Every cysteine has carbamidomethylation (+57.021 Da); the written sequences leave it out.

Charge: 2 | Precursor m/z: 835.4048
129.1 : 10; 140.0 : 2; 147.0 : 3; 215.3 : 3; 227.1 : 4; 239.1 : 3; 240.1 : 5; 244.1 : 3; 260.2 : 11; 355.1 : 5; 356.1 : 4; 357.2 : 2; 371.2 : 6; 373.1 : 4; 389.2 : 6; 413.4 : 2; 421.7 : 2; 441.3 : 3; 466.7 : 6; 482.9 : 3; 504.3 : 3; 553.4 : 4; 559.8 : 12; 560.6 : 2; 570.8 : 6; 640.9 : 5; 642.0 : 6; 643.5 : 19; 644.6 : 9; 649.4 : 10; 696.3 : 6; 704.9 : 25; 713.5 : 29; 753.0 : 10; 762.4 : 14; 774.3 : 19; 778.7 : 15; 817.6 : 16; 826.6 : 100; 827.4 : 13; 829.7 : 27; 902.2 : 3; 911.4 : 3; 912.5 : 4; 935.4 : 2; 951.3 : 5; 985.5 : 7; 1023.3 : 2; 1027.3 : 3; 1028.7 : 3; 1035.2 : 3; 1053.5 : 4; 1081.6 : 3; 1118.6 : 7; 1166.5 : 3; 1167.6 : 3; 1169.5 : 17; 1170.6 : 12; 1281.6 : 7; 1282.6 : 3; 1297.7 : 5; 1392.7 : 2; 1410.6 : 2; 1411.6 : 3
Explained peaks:
y1-H2O	129.1
y1	147.0
b2-H2O	227.1
y2	260.2
b3-H2O	355.1
y3-H2O	371.2
b3	373.1
y3	389.2
y4	504.3
y11 2+	649.4
y12 2+	713.5
precursor-H2O 2+	826.6
b8-NH3	935.4
b9	1053.5
b10	1166.5
b10 iso1	1167.6
y10	1169.5
y10 iso1	1170.6
b11	1281.6
b11 iso1	1282.6
y11	1297.7
b12-H2O	1392.7
b12	1410.6
b12 iso1	1411.6
Proposed sequence: EDQKGQEHTIDELK - very strong
Modifications: none; Formula: C69H112N20O28; Matched intensity: 47%; Bond coverage: 8 of 13; Taxon: Mus musculus; Measured neutral mass: 1668.795 Da; Residues the ladder does not order: E1-D2, G5-T9

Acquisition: Sample species: Mus musculus. The sample: strain: Swiss; material: brain synaptic membrane fraction; time: postnatal day 15; extract: immunoprecipitation, on-bead tryptic digest. Proteins were proteolysed with trypsin. Fragmentation was carried out by HCD, with Orbitrap Fusion Lumos as the instrument. Fragments were measured at unit resolution, so match them within 0.5 m/z.